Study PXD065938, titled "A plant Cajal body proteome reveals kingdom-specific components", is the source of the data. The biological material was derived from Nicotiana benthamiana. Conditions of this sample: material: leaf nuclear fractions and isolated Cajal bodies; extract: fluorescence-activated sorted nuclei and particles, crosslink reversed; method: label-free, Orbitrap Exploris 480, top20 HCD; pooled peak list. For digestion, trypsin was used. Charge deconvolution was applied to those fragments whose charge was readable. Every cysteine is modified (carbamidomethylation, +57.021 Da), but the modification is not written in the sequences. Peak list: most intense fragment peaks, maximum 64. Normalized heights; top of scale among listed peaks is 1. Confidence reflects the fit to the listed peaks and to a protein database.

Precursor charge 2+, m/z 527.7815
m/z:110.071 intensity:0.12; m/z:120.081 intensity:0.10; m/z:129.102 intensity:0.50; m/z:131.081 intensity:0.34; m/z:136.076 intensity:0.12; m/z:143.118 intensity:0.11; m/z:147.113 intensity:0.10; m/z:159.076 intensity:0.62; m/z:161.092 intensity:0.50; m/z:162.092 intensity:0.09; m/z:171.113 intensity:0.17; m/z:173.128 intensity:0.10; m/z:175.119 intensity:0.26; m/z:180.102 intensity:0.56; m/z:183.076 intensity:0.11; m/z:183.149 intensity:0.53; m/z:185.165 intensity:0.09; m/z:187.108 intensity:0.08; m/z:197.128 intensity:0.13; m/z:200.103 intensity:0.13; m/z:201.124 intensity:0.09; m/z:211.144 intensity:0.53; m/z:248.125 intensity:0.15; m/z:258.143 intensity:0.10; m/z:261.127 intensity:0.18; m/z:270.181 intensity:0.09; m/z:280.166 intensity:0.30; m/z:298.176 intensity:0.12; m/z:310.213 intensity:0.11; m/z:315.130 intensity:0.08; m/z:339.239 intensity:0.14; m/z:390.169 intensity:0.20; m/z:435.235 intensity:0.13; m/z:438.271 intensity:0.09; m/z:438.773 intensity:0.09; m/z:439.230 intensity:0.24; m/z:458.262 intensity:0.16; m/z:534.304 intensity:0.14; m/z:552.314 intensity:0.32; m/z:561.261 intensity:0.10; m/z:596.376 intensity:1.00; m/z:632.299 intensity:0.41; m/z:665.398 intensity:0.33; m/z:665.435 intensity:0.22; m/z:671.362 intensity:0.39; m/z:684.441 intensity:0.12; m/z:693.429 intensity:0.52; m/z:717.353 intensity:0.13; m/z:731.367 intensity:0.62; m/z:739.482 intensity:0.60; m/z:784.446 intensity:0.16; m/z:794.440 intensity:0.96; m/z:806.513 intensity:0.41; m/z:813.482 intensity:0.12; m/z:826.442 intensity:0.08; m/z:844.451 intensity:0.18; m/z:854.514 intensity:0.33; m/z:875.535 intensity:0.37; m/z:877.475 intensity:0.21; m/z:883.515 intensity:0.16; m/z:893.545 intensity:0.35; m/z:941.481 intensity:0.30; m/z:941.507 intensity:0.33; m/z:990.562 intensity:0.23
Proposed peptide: IM[+15.9949]ELIYTR (near certain, 99%)
Molecular formula: C47H79N11O14S; Explained intensity: 20%; Bond coverage: 6 of 7; Residues the ladder does not order: Y6-T7
Peak assignments: Y immonium (136.08); y1 (175.12); b2-CH4SO (197.13); b2 (261.13); b3 (390.17); y3 (439.23); y4-H2O (534.30); y4 (552.31); y5 (665.40); y6 (794.44); y7-CH4SO (877.48); y7 (941.48)